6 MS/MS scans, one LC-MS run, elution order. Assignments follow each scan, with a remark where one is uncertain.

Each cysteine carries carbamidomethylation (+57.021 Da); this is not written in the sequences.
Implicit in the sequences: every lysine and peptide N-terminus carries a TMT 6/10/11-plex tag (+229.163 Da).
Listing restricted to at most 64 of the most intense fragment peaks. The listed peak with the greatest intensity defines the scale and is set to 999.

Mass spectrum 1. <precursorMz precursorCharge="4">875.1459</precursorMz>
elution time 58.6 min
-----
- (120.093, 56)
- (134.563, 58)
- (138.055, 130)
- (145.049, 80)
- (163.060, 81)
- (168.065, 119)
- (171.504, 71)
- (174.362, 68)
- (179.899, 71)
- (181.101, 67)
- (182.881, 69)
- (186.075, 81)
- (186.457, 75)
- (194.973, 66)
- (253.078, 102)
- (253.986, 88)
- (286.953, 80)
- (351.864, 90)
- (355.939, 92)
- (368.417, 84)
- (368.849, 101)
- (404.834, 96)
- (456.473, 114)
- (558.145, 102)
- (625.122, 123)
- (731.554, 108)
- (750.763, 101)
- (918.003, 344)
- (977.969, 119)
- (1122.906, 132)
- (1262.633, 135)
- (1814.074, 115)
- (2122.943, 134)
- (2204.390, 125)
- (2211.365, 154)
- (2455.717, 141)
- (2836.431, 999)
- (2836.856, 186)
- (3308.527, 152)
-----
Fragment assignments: -
First choice: unknown

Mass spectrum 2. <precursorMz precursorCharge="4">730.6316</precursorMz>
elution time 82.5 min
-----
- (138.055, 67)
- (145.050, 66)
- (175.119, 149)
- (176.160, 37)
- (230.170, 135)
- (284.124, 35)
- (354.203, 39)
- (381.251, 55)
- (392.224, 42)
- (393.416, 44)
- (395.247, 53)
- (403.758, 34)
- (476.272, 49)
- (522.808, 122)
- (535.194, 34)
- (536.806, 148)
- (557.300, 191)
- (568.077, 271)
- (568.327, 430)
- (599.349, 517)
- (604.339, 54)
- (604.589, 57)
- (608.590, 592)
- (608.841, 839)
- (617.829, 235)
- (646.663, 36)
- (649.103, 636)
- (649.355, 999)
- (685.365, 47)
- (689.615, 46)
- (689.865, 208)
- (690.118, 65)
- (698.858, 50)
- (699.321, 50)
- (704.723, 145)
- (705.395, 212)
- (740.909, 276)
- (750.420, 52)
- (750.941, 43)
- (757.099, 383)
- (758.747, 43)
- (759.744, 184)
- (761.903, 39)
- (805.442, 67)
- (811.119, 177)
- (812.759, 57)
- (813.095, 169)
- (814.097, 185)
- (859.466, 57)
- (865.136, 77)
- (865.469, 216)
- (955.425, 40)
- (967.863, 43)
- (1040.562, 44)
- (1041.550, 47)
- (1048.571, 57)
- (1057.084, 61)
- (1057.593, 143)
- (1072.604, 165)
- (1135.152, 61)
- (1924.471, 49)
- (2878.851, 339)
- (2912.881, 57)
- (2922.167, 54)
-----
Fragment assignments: -
First choice: not identified

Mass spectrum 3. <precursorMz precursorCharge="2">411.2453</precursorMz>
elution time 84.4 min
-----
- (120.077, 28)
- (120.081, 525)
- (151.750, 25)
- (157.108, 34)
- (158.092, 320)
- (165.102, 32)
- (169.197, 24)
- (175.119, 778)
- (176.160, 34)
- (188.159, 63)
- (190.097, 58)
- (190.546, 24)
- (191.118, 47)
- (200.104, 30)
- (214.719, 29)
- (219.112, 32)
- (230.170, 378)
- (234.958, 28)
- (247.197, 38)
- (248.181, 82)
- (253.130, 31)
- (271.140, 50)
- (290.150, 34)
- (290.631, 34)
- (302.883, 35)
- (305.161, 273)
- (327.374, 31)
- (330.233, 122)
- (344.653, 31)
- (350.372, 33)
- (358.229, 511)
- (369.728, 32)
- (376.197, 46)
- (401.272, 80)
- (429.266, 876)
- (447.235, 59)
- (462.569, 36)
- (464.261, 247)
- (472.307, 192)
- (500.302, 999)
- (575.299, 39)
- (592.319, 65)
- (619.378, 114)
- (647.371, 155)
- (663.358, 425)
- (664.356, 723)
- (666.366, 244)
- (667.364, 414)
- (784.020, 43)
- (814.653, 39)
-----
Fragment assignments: -
First choice: unknown

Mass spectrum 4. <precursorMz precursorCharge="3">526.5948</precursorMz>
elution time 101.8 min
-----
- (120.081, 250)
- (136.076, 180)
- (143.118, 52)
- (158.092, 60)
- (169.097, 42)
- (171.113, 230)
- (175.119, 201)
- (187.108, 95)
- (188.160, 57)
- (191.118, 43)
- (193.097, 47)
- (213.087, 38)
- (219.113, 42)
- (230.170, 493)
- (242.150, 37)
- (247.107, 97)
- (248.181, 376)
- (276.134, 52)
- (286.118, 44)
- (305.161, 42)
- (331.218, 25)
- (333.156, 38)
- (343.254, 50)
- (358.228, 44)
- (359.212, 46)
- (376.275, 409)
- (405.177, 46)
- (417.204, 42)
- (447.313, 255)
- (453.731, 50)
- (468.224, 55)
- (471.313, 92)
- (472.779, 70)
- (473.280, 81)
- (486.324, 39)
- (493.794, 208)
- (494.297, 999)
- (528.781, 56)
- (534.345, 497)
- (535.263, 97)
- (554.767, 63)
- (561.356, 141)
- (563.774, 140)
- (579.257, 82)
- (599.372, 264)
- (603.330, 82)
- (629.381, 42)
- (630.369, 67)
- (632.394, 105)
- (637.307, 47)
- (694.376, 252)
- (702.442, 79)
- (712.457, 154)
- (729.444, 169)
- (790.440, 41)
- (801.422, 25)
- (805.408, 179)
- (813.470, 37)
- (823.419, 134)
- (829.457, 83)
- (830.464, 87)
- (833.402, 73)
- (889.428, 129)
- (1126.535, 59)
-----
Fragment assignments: -
First choice: not identified

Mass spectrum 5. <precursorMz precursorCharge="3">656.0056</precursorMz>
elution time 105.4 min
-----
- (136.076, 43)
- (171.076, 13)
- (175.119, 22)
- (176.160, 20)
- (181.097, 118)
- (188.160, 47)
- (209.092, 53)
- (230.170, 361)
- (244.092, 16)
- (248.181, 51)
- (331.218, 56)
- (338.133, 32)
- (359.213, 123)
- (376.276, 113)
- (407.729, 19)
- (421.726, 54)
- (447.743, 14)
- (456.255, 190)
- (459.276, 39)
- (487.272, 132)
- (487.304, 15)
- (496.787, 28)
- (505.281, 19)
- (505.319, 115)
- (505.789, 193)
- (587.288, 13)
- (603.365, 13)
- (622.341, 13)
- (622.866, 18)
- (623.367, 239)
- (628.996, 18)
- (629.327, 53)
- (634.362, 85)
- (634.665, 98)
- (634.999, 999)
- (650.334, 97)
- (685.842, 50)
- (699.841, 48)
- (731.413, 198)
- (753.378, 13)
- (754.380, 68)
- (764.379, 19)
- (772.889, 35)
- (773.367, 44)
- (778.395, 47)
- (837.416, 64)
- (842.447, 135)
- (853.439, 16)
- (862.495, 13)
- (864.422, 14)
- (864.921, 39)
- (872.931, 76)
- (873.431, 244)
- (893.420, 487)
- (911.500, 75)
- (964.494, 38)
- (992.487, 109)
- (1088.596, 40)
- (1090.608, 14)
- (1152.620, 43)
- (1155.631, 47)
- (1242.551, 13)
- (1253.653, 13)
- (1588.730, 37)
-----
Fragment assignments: -
First choice: no peptide assigned

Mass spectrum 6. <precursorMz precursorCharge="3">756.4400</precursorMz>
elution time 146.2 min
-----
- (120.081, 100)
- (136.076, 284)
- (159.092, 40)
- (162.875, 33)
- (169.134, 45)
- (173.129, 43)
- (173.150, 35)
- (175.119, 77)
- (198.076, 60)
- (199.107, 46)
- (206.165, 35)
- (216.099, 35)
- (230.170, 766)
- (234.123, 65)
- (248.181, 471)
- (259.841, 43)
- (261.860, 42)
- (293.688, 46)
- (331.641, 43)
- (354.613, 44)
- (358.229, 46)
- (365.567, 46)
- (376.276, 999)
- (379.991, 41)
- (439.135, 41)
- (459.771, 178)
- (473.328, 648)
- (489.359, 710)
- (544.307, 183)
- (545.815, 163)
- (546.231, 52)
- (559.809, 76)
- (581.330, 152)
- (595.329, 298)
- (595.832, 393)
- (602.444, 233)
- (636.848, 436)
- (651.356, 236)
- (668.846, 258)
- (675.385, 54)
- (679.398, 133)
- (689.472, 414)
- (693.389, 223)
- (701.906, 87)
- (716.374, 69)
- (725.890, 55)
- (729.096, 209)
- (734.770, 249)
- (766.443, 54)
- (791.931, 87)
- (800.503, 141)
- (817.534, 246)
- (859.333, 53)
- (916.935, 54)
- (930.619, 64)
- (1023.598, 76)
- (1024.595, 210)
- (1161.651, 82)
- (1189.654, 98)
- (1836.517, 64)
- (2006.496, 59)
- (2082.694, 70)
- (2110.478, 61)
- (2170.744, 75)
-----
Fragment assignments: -
First choice: not identified

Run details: Material from Homo sapiens was analysed. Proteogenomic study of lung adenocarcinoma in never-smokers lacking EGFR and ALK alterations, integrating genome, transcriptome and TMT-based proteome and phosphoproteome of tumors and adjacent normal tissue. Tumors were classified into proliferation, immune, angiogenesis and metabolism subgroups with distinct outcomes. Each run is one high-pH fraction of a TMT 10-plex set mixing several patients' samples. Experimental condition: material: lung tissue; clinical group: never-smoker lung adenocarcinoma without EGFR or ALK alteration; extract: tryptic peptides, high-pH reversed-phase fraction, global proteome; fraction: 15. Protease for the digest: trypsin. Spectra were acquired by HCD fragmentation; the instrument was Q Exactive.